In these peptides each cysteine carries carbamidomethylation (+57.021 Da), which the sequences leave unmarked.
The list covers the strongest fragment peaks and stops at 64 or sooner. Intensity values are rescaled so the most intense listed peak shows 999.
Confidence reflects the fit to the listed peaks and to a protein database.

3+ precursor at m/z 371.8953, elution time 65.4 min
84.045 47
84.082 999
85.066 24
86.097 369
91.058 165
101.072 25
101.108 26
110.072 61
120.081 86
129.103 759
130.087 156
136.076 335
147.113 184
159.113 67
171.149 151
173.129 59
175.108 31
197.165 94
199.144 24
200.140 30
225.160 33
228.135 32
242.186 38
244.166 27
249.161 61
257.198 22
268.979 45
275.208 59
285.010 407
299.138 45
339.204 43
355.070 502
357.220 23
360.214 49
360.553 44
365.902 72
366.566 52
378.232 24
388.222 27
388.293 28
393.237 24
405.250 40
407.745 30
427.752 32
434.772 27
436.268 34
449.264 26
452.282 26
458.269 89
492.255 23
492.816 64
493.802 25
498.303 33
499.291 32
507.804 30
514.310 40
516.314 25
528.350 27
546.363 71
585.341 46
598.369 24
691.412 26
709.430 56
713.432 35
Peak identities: 84.082 = immonium K-NH3, 101.108 = immonium K, 120.081 = immonium F, 129.103 = y1-H2O, 130.087 = y1-NH3, 136.076 = immonium Y, 147.113 = y1, 171.149 = a2, 199.144 = b2, 257.198 = y2-H2O, 275.208 = y2, 357.220 = y5++, 405.250 = y3-NH3, 407.745 = y6++, 449.264 = y7-H2O++, 458.269 = y7++, 499.291 = y8-NH3++, 507.804 = y8++, 585.341 = y4, 713.432 = y5
Candidate: VVTTKYFKK (prob. 0.99)
Modifications: none
Elemental formula: C54H88N12O13
Calculated monoisotopic mass: 1112.6594 Da
Bond coverage: 7 of 8
Species: Homo sapiens
Order not shown by the fragments: Y6-F7

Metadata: The analysed material came from Homo sapiens. Sample conditions: material: glioblastoma cell line cells. Dissociation method: HCD.